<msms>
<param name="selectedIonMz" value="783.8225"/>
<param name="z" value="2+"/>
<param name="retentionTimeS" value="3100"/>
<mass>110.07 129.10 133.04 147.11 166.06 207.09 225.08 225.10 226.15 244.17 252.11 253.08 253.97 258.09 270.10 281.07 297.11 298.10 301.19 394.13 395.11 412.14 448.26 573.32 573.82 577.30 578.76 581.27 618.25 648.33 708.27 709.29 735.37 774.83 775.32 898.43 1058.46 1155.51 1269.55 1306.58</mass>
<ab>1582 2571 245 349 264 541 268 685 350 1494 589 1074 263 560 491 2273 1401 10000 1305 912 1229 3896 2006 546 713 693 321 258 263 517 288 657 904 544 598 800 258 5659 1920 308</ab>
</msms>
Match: C[Carbamidomethyl]HNPC[Carbamidomethyl]YSAEFGPK
Probability correct: 0.99
Mods: carbamidomethylation on C1 and carbamidomethylation on C5 | Precursor mass error: -5.5 ppm | Intensity explained: 80% | Bond coverage: 11 of 12 | Termini: one end was not made by the enzyme
Fragment annotation: y1 = 147.11 | y2 = 244.17 | y3 = 301.19 | y4 = 448.26 | y5 = 577.30 | y6 = 648.33 | y7 = 735.37 | y8 = 898.43 | y9 = 1058.46 | y10 = 1155.51 | y11 = 1269.55 | b2 = 298.10 | b3 = 412.14 | y1-H2O = 129.10 | y2-H2O = 226.15 | b3-H2O = 394.13 | b3-NH3 = 395.11 | a1 = 133.04 | a2 = 270.10 | prec-H2O++ = 774.83 | prec-NH3++ = 775.32 | int. HN = 252.11 | int. PC[Carbamidomethyl] = 258.09 | int. PC[Carbamidomethyl]YSAE = 708.27 | H immonium = 110.07

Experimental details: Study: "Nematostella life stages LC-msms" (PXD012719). Material from Nematostella vectensis was analysed. Enzymatic digestion was performed using trypsin. MS instrument: Q Exactive | fragmentation: HCD.